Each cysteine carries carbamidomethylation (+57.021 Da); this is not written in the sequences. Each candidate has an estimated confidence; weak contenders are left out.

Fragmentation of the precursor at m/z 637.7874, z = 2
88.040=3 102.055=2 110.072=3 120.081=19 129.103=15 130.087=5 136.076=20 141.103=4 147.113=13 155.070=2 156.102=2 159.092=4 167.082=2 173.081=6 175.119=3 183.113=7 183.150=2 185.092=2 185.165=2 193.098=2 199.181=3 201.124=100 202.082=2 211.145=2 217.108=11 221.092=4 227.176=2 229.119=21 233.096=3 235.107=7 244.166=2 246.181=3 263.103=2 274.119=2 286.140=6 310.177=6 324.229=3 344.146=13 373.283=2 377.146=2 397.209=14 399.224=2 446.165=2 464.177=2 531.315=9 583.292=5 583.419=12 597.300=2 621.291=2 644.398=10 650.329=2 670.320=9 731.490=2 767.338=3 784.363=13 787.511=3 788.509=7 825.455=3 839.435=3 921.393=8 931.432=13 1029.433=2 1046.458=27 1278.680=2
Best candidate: DLDFNSWSYK (99%)
Modifications: none
Chemical formula: C59H79N13O19
Mass error: -1.0 ppm
Share of listed intensity explained: 69%
Backbone bonds with an ion: 8 of 9
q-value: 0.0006
Protein match: Leukotriene A-4 hydrolase homolog (SMACR_09169, A0A8S9A0X3)
Protein positions: 160-169
Species: Sordaria macrospora
Measured neutral mass: 1273.560 Da
Stretches of unproven order: D1-L2
Annotation:
- a2, 201.12
- y8, 1046.46
- b2, 229.12
- imm(Y), 136.08
- imm(F), 120.08
- y1-H2O, 129.10
- y3, 397.21
- y1, 147.11
- y7, 931.43
- y6, 784.36
- b3, 344.15
- y5, 670.32
- int(DF-CO), 235.11
- y2, 310.18
- y1-NH3, 130.09
- y4, 583.29
- imm(W), 159.09
- a1, 88.04
- y6-NH3, 767.34
- y8-NH3, 1029.43
- int(DFN), 377.15
- int(DFNS), 464.18
- int(SW), 274.12
- int(DF), 263.10
- int(NS), 202.08

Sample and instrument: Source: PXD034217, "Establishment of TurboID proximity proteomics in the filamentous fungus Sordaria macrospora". The biological material was derived from Sordaria macrospora. Sample conditions: material: mycelium; medium: Sordaria Westergaard's medium with 50 nM biotin and 40 mg/L arginine; time: 4 days growth; treatment: biotin boost 10 µM, 30 min; extract: biotin affinity purification (Strep-Tactin). Digestion protease: trypsin. Instrument = Q Exactive HF. Note that fragments of known charge are reported as if singly charged.